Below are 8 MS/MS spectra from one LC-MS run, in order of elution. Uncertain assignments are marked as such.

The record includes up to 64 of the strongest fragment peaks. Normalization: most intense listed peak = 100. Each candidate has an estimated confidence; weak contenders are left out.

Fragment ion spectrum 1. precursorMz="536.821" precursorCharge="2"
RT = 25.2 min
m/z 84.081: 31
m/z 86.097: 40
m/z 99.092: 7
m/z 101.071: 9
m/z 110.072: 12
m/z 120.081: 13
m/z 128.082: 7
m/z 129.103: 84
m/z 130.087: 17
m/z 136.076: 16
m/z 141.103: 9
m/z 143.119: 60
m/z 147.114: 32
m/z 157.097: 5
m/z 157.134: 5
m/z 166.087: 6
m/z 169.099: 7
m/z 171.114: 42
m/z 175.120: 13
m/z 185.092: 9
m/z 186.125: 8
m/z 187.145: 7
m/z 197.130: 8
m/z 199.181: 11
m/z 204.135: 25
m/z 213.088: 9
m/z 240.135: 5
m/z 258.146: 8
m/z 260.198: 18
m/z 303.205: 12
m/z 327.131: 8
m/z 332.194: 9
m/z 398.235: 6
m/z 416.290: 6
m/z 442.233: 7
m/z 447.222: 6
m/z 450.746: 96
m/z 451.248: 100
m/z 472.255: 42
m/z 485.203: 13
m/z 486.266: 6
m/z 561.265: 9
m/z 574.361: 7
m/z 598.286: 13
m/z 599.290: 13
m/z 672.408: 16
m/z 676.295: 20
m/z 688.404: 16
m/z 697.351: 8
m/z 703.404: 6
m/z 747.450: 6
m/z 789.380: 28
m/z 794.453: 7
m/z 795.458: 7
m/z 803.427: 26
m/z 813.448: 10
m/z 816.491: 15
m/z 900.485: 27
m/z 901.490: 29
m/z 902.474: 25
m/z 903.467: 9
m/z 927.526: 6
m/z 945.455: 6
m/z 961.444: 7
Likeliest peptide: KQIQSLDLK - 70%
Observed mass: 1071.627 Da
Fragment assignments:
m/z 84.081: 31 "immonium K-NH3"
m/z 86.097: 40 "immonium L/I"
m/z 99.092: 7 "n/a"
m/z 101.071: 9 "immonium Q"
m/z 110.072: 12 "n/a"
m/z 120.081: 13 "n/a"
m/z 128.082: 7 "n/a"
m/z 129.103: 84 "y1-H2O"
m/z 130.087: 17 "y1-NH3"
m/z 136.076: 16 "n/a"
m/z 141.103: 9 "n/a"
m/z 143.119: 60 "n/a"
m/z 147.114: 32 "y1"
m/z 157.097: 5 "n/a"
m/z 157.134: 5 "n/a"
m/z 166.087: 6 "n/a"
m/z 169.099: 7 "n/a"
m/z 171.114: 42 "n/a"
m/z 175.120: 13 "n/a"
m/z 185.092: 9 "n/a"
m/z 186.125: 8 "n/a"
m/z 187.145: 7 "n/a"
m/z 197.130: 8 "n/a"
m/z 199.181: 11 "n/a"
m/z 204.135: 25 "n/a"
m/z 213.088: 9 "n/a"
m/z 240.135: 5 "b2-NH3"
m/z 258.146: 8 "n/a"
m/z 260.198: 18 "y2"
m/z 303.205: 12 "n/a"
m/z 327.131: 8 "n/a"
m/z 332.194: 9 "n/a"
m/z 398.235: 6 "n/a"
m/z 416.290: 6 "n/a"
m/z 442.233: 7 "n/a"
m/z 447.222: 6 "n/a"
m/z 450.746: 96 "n/a"
m/z 451.248: 100 "n/a"
m/z 472.255: 42 "n/a"
m/z 485.203: 13 "n/a"
m/z 486.266: 6 "n/a"
m/z 561.265: 9 "n/a"
m/z 574.361: 7 "n/a"
m/z 598.286: 13 "n/a"
m/z 599.290: 13 "n/a"
m/z 672.408: 16 "n/a"
m/z 676.295: 20 "n/a"
m/z 688.404: 16 "n/a"
m/z 697.351: 8 "n/a"
m/z 703.404: 6 "y6"
m/z 747.450: 6 "n/a"
m/z 789.380: 28 "n/a"
m/z 794.453: 7 "n/a"
m/z 795.458: 7 "n/a"
m/z 803.427: 26 "n/a"
m/z 813.448: 10 "b7"
m/z 816.491: 15 "y7"
m/z 900.485: 27 "n/a"
m/z 901.490: 29 "n/a"
m/z 902.474: 25 "n/a"
m/z 903.467: 9 "n/a"
m/z 927.526: 6 "y8-NH3"
m/z 945.455: 6 "n/a"
m/z 961.444: 7 "n/a"

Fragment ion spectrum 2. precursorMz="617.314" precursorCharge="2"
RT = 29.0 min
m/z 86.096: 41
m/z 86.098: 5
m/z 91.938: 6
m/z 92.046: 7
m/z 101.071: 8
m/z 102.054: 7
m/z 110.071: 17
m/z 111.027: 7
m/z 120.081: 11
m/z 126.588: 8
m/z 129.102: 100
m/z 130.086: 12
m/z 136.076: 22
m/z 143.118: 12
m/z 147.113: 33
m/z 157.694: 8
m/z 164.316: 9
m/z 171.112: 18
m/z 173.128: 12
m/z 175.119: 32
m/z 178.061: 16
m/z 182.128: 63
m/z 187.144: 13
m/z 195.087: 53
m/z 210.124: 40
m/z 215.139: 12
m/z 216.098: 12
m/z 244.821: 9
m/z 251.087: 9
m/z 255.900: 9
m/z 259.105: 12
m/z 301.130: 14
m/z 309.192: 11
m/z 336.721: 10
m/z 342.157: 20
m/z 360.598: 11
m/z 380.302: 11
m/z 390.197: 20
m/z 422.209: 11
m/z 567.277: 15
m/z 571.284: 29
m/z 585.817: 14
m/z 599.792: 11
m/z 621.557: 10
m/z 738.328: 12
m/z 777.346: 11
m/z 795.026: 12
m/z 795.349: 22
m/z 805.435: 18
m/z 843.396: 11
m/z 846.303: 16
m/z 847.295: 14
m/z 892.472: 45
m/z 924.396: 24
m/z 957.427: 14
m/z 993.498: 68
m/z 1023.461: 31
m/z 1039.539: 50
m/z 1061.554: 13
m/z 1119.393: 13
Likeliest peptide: GHFSSELSTLR - 75%
Observed mass: 1232.613 Da
Fragment assignments:
m/z 86.096: 41 "immonium L/I"
m/z 86.098: 5 "n/a"
m/z 91.938: 6 "n/a"
m/z 92.046: 7 "n/a"
m/z 101.071: 8 "n/a"
m/z 102.054: 7 "immonium E"
m/z 110.071: 17 "immonium H"
m/z 111.027: 7 "n/a"
m/z 120.081: 11 "immonium F"
m/z 126.588: 8 "n/a"
m/z 129.102: 100 "n/a"
m/z 130.086: 12 "n/a"
m/z 136.076: 22 "n/a"
m/z 143.118: 12 "n/a"
m/z 147.113: 33 "n/a"
m/z 157.694: 8 "n/a"
m/z 164.316: 9 "n/a"
m/z 171.112: 18 "n/a"
m/z 173.128: 12 "n/a"
m/z 175.119: 32 "y1"
m/z 178.061: 16 "n/a"
m/z 182.128: 63 "n/a"
m/z 187.144: 13 "n/a"
m/z 195.087: 53 "b2"
m/z 210.124: 40 "n/a"
m/z 215.139: 12 "n/a"
m/z 216.098: 12 "n/a"
m/z 244.821: 9 "n/a"
m/z 251.087: 9 "n/a"
m/z 255.900: 9 "n/a"
m/z 259.105: 12 "n/a"
m/z 301.130: 14 "n/a"
m/z 309.192: 11 "n/a"
m/z 336.721: 10 "n/a"
m/z 342.157: 20 "b3"
m/z 360.598: 11 "n/a"
m/z 380.302: 11 "n/a"
m/z 390.197: 20 "n/a"
m/z 422.209: 11 "n/a"
m/z 567.277: 15 "n/a"
m/z 571.284: 29 "n/a"
m/z 585.817: 14 "n/a"
m/z 599.792: 11 "n/a"
m/z 621.557: 10 "n/a"
m/z 738.328: 12 "n/a"
m/z 777.346: 11 "n/a"
m/z 795.026: 12 "n/a"
m/z 795.349: 22 "n/a"
m/z 805.435: 18 "y7"
m/z 843.396: 11 "n/a"
m/z 846.303: 16 "n/a"
m/z 847.295: 14 "n/a"
m/z 892.472: 45 "y8"
m/z 924.396: 24 "n/a"
m/z 957.427: 14 "n/a"
m/z 993.498: 68 "n/a"
m/z 1023.461: 31 "n/a"
m/z 1039.539: 50 "y9"
m/z 1061.554: 13 "n/a"
m/z 1119.393: 13 "n/a"

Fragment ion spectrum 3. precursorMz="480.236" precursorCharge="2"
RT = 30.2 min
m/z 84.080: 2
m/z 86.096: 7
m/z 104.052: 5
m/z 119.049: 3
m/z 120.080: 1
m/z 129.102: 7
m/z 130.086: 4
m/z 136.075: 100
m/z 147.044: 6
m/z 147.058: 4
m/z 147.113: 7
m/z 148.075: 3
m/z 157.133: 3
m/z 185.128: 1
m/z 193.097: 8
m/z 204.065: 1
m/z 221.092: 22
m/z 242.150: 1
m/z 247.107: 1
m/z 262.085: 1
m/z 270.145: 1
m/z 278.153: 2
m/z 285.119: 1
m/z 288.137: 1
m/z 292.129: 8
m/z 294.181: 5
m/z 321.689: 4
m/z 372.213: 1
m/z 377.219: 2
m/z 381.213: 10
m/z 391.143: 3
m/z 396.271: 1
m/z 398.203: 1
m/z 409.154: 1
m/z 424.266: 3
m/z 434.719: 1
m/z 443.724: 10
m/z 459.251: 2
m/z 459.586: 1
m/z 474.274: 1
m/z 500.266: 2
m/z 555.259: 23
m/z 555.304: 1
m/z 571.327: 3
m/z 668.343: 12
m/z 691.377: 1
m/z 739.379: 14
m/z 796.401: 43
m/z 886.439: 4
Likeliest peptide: YGQYGLMK - 50%
Observed mass: 958.457 Da
Fragment assignments:
m/z 84.080: 2 "immonium K-NH3"
m/z 86.096: 7 "immonium L/I"
m/z 104.052: 5 "immonium M"
m/z 119.049: 3 "n/a"
m/z 120.080: 1 "n/a"
m/z 129.102: 7 "y1-H2O"
m/z 130.086: 4 "y1-NH3"
m/z 136.075: 100 "immonium Y"
m/z 147.044: 6 "n/a"
m/z 147.058: 4 "n/a"
m/z 147.113: 7 "y1"
m/z 148.075: 3 "n/a"
m/z 157.133: 3 "n/a"
m/z 185.128: 1 "n/a"
m/z 193.097: 8 "a2"
m/z 204.065: 1 "n/a"
m/z 221.092: 22 "b2"
m/z 242.150: 1 "n/a"
m/z 247.107: 1 "n/a"
m/z 262.085: 1 "n/a"
m/z 270.145: 1 "n/a"
m/z 278.153: 2 "y2"
m/z 285.119: 1 "n/a"
m/z 288.137: 1 "n/a"
m/z 292.129: 8 "int(QY)"
m/z 294.181: 5 "n/a"
m/z 321.689: 4 "n/a"
m/z 372.213: 1 "n/a"
m/z 377.219: 2 "n/a"
m/z 381.213: 10 "n/a"
m/z 391.143: 3 "n/a"
m/z 396.271: 1 "n/a"
m/z 398.203: 1 "n/a"
m/z 409.154: 1 "n/a"
m/z 424.266: 3 "n/a"
m/z 434.719: 1 "n/a"
m/z 443.724: 10 "n/a"
m/z 459.251: 2 "n/a"
m/z 459.586: 1 "n/a"
m/z 474.274: 1 "n/a"
m/z 500.266: 2 "n/a"
m/z 555.259: 23 "n/a"
m/z 555.304: 1 "n/a"
m/z 571.327: 3 "n/a"
m/z 668.343: 12 "n/a"
m/z 691.377: 1 "n/a"
m/z 739.379: 14 "y6"
m/z 796.401: 43 "y7"
m/z 886.439: 4 "n/a"

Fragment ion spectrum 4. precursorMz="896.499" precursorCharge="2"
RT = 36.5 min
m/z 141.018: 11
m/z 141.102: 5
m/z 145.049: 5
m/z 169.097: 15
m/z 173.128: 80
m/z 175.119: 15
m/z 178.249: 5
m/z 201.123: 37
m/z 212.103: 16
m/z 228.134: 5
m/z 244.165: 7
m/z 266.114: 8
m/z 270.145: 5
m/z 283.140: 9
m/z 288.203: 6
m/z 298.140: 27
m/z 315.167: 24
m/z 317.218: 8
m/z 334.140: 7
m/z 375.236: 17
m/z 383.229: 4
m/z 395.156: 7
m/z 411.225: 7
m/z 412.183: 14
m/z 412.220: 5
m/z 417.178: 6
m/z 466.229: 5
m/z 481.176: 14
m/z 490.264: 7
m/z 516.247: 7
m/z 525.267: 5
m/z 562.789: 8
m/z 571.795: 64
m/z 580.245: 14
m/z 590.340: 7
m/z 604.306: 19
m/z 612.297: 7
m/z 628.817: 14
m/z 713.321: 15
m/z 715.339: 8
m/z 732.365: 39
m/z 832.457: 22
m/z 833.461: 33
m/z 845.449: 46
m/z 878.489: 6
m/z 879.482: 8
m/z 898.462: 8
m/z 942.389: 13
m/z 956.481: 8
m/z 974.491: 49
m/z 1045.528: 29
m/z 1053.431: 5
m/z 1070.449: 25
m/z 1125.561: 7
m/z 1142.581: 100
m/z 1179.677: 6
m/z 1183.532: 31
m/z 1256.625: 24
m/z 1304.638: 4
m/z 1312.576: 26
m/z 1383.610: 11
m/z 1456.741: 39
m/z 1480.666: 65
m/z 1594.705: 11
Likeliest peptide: not identified
Observed mass: 1790.983 Da

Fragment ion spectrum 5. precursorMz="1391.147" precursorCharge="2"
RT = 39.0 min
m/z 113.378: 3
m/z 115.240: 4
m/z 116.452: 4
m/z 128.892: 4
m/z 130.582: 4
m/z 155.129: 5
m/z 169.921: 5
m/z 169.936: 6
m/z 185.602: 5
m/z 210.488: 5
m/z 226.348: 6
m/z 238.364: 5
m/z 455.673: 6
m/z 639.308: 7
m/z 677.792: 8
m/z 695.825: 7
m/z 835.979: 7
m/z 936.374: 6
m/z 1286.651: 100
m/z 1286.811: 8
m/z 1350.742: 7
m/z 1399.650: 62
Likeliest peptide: none found
Observed mass: 2780.279 Da

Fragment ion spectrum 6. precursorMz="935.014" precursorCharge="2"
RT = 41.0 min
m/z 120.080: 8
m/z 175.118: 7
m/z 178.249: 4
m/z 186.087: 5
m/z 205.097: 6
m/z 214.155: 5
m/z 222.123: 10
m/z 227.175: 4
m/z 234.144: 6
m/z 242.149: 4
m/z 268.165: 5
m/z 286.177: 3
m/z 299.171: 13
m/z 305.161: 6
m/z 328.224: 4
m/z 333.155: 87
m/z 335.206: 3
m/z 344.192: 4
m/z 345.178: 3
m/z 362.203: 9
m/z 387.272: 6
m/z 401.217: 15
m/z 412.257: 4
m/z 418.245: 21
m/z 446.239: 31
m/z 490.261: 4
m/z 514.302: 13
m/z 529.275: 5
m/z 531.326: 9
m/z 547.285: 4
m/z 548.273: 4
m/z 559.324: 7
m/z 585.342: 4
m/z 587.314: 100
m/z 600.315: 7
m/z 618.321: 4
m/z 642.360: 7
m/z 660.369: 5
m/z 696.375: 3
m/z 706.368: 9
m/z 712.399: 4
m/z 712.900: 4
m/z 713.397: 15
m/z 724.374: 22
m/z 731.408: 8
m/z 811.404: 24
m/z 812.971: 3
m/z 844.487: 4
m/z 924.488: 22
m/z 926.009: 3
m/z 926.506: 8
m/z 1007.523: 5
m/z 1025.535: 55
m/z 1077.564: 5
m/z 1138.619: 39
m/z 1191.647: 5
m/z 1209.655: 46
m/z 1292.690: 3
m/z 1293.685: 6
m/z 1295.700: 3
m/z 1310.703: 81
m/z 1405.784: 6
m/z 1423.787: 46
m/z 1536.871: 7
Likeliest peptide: unassigned
Observed mass: 1868.013 Da

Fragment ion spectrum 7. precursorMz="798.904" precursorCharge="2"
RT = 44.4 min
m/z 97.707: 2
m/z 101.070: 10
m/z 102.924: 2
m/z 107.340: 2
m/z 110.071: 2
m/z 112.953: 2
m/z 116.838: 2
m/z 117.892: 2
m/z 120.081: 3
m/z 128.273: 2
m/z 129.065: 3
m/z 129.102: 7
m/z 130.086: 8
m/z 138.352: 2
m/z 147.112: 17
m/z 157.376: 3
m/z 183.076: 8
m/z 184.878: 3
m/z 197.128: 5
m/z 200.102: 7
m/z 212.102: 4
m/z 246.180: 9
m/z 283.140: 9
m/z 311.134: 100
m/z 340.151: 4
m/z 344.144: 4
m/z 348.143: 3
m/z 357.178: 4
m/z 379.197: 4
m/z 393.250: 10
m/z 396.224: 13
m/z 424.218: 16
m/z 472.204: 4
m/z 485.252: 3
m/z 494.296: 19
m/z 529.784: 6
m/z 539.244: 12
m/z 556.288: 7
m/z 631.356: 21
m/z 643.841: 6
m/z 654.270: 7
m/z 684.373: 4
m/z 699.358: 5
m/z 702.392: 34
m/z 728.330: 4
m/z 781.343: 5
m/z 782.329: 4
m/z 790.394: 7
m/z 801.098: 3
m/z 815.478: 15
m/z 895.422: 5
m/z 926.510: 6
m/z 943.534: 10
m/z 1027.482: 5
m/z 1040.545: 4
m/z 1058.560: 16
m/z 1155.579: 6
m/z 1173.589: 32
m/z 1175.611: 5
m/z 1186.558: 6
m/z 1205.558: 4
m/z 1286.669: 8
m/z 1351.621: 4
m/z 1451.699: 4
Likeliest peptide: no confident match
Observed mass: 1595.793 Da

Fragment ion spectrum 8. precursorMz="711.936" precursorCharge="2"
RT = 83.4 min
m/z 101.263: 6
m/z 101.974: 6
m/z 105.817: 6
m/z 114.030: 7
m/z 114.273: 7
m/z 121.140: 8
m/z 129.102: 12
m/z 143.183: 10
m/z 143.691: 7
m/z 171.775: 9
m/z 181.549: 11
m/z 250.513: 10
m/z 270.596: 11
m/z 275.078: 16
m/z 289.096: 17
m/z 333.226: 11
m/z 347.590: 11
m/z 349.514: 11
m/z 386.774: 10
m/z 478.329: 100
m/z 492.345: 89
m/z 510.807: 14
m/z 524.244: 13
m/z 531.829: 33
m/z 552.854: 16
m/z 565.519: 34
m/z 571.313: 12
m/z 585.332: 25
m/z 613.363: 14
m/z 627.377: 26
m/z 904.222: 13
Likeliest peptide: not identified
Observed mass: 1421.857 Da

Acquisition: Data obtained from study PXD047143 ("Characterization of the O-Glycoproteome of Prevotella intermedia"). The analysed material came from Prevotella intermedia ATCC 25611 = DSM 20706. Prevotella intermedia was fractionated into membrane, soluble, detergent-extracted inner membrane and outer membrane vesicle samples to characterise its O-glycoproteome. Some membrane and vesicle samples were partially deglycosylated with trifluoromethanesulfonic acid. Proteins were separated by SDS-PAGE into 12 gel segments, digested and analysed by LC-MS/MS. Conditions of this sample: strain: ATCC 25611. Enzyme: trypsin. The mass spectrometer was Orbitrap Fusion Lumos.